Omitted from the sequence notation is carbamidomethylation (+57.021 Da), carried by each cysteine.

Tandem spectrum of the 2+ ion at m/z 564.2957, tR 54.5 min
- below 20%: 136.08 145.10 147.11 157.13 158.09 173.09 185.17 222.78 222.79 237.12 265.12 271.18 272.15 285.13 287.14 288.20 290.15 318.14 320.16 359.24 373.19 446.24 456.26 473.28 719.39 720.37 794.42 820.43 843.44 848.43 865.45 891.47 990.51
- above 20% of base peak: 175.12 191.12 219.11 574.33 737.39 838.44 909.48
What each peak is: y1 175.12, y2 288.20, y3 359.24, y4 473.28, y5 574.33, y6 737.39, y7 838.44, y8 909.48, b2 219.11, b3 290.15, y1-NH3 158.09, y2-NH3 271.18, y4-NH3 456.26, y6-H2O 719.39, y6-NH3 720.37, y7-H2O 820.43, y8-H2O 891.47, y8-H2O 2+ 446.24, b4-H2O 373.19, a2 191.12, int(AT-CO) 145.10, int(AT) 173.09, int(TY-CO) 237.12, int(TY) 265.12, int(TNA) 287.14, int(FAT) 320.16, immonium Y 136.08
Proposed peptide: AFATYTNAIR
How sure: confident, 99%
PTMs: none | Formula: C51H78N14O15 | Calculated monoisotopic mass: 1126.5771 Da | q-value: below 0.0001 | Protein match: Alpha-1,4 glucan phosphorylase (KK1_015613, A0A151SZD7) | Residues: 617-626

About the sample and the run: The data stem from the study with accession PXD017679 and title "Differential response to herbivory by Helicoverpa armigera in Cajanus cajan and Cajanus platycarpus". The biological source of the sample is Cajanus cajan. Experimental condition: material: leaf. Digestion: trypsin. The instrument was Q Exactive HF.